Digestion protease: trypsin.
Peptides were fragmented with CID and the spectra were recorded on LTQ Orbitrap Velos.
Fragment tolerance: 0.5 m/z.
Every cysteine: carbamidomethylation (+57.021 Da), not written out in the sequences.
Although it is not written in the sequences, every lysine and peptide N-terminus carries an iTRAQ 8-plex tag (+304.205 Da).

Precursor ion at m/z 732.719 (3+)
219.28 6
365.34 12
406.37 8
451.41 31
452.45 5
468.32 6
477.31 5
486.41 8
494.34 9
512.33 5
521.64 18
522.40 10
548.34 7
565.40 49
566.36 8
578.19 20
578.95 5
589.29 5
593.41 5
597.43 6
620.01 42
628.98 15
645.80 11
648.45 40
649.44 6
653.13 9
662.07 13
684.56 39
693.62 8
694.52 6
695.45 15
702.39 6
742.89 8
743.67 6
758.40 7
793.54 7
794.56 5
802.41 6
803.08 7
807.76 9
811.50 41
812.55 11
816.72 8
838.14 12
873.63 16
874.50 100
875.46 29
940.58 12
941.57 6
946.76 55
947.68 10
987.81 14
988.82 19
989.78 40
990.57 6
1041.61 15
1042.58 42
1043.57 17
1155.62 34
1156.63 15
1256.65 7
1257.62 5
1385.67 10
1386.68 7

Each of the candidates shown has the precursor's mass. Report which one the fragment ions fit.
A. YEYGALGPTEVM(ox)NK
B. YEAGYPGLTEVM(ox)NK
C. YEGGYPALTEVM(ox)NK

Option C: YEGGYPALTEVM(ox)NK. A count of matched b and y ions gives 12 for A, 14 for B and 17 for C.

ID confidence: very high, 99%
What each peak is: 451.41 y1 +K; 565.40 y2 +N; 811.50 y4 +VM(ox); 406.37 y4++; 940.58 y5 +E; 1041.61 y6 +T; 662.07 y9++ +PAL; 468.32 b1 +Y; 597.43 b2 +E; 874.50 b5 +GGY; 486.41 b6++ +P; 1042.58 b7 +A; 1155.62 b8 +L; 1256.65 b9 +T; 628.98 b9++; 1385.67 b10 +E; 693.62 b10++; 742.89 b11++ +V; 816.72 b12++ +M(ox); 873.63 b13++ +N; 548.34 y2-NH3; 695.45 y3-NH3; 793.54 y4-H2O; 653.13 y9-H2O++; 620.01 b9-H2O++; 684.56 b10-H2O++; 521.64 b7++ or y6++; 578.19 y7++ or b8++; 452.45 y1 13C; 566.36 y2 13C; 812.55 y4 13C; 875.46 b5 13C; 941.57 y5 13C; 1043.57 b7 13C; 1156.63 b8 13C; 1257.62 b9 13C; 1386.68 b10 13C